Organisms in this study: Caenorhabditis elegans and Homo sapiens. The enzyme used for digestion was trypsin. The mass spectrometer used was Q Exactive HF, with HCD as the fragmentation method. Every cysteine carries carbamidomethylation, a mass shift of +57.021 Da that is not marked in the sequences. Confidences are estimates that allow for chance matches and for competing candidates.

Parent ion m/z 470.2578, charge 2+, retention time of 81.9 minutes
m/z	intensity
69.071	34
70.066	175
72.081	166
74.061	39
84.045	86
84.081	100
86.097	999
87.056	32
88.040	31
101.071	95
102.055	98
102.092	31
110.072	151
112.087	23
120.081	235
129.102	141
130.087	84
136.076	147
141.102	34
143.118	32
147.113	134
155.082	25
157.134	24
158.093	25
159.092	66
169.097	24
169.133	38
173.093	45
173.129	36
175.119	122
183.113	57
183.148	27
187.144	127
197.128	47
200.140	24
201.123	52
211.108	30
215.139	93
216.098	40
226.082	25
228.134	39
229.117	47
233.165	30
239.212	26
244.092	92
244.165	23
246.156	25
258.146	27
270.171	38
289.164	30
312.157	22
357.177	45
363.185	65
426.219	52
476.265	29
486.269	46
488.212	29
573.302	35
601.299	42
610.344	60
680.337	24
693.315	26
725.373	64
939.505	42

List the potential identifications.
  TLDAIHNR | 0.90

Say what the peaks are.
ion	m/z
a1	74.061
Imm-L/I	86.097
Imm-N	87.056
Imm-D	88.040
Imm-H	110.072
Imm-R-NH3	112.087
y1-NH3	158.093
y1	175.119
a2	187.144
b2-H2O	197.128
b2	215.139
y2	289.164
b3-H2O	312.157
y6++	363.185
y3	426.219
y5	610.344
y6	725.373
prec	939.505

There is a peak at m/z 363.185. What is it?
The peak at m/z 363.185 belongs to y6++, i.e. the last 6 residues (DAIHNR), charge 2+.

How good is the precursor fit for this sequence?
The deviation from the calculated m/z of 470.2540 is +8.2 ppm.

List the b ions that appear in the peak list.
b2.